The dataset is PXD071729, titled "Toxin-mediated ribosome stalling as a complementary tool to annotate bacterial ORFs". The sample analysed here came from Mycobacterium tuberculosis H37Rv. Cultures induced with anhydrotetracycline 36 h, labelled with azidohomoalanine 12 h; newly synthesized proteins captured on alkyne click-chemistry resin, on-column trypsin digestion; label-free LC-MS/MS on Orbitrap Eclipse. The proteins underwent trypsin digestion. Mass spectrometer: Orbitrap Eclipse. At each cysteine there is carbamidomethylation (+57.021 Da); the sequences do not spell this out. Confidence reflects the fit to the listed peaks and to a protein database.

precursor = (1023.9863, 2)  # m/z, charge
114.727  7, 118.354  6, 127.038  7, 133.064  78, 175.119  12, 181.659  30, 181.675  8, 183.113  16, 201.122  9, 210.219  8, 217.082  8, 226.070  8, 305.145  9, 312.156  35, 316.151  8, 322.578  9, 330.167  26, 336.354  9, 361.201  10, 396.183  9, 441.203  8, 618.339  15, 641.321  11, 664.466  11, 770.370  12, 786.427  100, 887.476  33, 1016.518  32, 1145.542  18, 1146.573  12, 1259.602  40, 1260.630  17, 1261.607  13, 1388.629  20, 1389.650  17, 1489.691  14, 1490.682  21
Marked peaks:
- y1 +R, 175.12
- y2 +W, 361.20
- y5 +GSL, 618.34
- y7 +PA, 786.43
- y8 +T, 887.48
- y9 +E, 1016.52
- y11 +NE, 1259.60
- y13 +TE, 1489.69
- b2 +LS, 201.12
- b3 +E, 330.17
- b2-H2O, 183.11
- b3-H2O, 312.16
- b6-H2O, 641.32
- int. SE, 217.08
- int. SEV, 316.15
- y13 13C, 1490.68
Plausible peptides:
- LSEVETENEETPAGSLWR (secure)
Formula: C87H135N23O34
Mass error: +1.9 ppm
Cleavages seen: 10 of 17
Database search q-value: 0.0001
Source protein: Probable helicase HelZ (helZ, I6YCF3)
Position in protein: 275-292
Neutral mass: 2045.958 Da
Order not fixed by the main ion series: L1-S2, V4-E5, T6-E7, N8-E9, P12-A13, G14-L16